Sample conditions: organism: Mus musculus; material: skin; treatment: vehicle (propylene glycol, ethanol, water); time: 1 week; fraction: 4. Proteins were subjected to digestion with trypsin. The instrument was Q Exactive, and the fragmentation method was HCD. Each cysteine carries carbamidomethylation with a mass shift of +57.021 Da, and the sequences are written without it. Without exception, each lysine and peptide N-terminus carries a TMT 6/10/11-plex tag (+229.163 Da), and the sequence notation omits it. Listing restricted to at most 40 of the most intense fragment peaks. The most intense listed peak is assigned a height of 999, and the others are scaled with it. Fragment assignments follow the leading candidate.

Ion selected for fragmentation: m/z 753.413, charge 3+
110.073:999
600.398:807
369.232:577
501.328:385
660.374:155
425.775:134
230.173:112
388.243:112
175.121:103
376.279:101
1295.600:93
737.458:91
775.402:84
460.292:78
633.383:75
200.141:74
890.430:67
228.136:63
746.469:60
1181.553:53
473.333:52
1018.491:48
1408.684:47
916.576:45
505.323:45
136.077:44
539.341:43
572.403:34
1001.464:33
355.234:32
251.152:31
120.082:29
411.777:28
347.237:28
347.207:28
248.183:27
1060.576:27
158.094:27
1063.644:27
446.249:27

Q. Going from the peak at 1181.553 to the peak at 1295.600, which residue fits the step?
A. The distance between the peaks is 114.047, which fits the residue mass of asparagine (N), 114.043.

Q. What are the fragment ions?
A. 175.12: y1, 347.21: y3, 460.29: y4, 660.37: y6, 775.40: y7, 890.43: y8, 1018.49: y9, 1181.55: y10, 1295.60: y11, 1408.68: y12, 388.24: b2, 501.33: b3, 600.40: b4, 737.46: b5, 369.23: b5++, 425.78: b6++, 539.34: b8++, 158.09: y1-NH3, 1001.46: y9-NH3, 473.33: a3, 572.40: a4, 200.14: int(IN-CO), 228.14: int(IN), 251.15: int(HL), 110.07: immonium H, 136.08: immonium Y, 230.17: intact tag

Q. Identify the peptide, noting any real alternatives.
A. SAIVHLINYQDDAELATR - 99%

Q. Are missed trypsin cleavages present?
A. It has none.

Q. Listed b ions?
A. b2, b3, b4, b5, b6 and b8.

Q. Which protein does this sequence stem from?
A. Junction plakoglobin (Jup, Q02257, Mus musculus), residues 125 to 142.

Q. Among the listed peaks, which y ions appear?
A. y1, y3, y4, y6, y7, y8, y9, y10, y11 and y12.